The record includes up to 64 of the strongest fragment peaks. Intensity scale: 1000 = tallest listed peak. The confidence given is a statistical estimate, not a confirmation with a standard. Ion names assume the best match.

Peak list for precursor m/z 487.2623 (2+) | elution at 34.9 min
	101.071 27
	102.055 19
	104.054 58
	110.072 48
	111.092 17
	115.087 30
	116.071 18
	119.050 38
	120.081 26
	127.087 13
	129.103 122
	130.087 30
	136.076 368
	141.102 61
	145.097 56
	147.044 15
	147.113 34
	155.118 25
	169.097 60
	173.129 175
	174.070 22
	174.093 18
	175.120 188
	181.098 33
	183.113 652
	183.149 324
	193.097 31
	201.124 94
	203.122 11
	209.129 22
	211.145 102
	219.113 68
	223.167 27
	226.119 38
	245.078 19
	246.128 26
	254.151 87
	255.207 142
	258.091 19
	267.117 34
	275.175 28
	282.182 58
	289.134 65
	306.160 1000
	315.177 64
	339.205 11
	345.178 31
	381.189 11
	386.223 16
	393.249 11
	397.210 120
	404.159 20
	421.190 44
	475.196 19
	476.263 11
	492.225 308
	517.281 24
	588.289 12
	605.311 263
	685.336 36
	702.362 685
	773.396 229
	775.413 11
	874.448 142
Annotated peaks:
175.12  y1 +R
306.16  y2 +M
421.19  y3 +D
492.23  y4 +A
605.31  y5 +I
702.36  y6 +P
773.40  y7 +A
874.45  y8 +T
201.12  b2 +VT
289.13  y2-NH3
404.16  y3-NH3
475.20  y4-NH3
685.34  y6-NH3
183.11  b2-H2O
254.15  b3-H2O
173.13  a2
141.10  AP-CO internal
169.10  AP internal
183.15  PI-CO internal
211.15  PI internal
282.18  API internal
397.21  PIAD internal
104.05  Imm-M
Match: VTAPIADMR
Confidence in the match: 0.99
Formula: C41H72N12O13S
Calculated monoisotopic mass: 972.5063 Da
Mass error: +3.9 ppm
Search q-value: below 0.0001
Source protein: Metalloprotease TldD/E C-terminal domain-containing protein (HMPREF9195_00436, A0AA87NSM9)
Position in protein: 395-403

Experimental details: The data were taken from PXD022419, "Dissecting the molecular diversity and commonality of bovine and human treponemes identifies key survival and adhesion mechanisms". For digestion, trypsin was used. Data acquired on Q Exactive.